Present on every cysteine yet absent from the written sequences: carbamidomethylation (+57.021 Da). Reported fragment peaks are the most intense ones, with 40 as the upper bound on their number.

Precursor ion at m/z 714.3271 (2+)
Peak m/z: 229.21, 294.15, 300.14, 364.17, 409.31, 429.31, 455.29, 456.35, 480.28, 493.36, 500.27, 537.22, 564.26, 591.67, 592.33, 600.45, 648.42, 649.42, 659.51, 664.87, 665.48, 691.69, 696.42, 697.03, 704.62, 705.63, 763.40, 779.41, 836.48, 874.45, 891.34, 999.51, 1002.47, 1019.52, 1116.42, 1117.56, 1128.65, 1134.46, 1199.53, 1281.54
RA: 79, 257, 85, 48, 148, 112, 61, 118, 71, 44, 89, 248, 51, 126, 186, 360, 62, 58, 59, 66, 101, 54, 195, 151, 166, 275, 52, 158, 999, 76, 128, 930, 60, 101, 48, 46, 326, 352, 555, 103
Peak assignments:
* 294.15 = y2+
* 409.31 = y3+
* 480.28 = y4+
* 537.22 = y5+
* 665.48 = y6+
* 779.41 = y7+
* 836.48 = y8+
* 999.51 = y9+
* 500.27 = y9++
* 1128.65 = y10+
* 1199.53 = y11+
* 600.45 = y11++
* 664.87 = y12++
* 229.21 = b2+
* 300.14 = b3+
* 429.31 = b4+
* 592.33 = b5+
* 763.40 = b7+
* 891.34 = b8+
* 1019.52 = b10+
* 1134.46 = b11+
* 1281.54 = b12+
* 648.42 = y6-NH3+
* 874.45 = b8-NH3+
* 1002.47 = b10-NH3+
* 1116.42 = b11-H2O+
* 564.26 = a5+
* 705.63 = parent-H2O++
Likeliest peptide: VEAEYGNQGADFK
Probability correct: 0.99
Chemical formula: C62H90N16O23 | Calculated monoisotopic mass: 1426.6365 Da | Precursor mass error: +2.2 ppm | Explained intensity: 84% | Taxon: Saccharomyces cerevisiae | Observed mass: 1426.640 Da | Residues the ladder does not order: none

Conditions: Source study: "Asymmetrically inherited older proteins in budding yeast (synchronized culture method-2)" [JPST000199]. The origin of the sample is Saccharomyces cerevisiae. The digest was prepared with trypsin. MS used: LTQ Orbitrap. Low-resolution MS/MS; allow 0.5 m/z on fragment masses.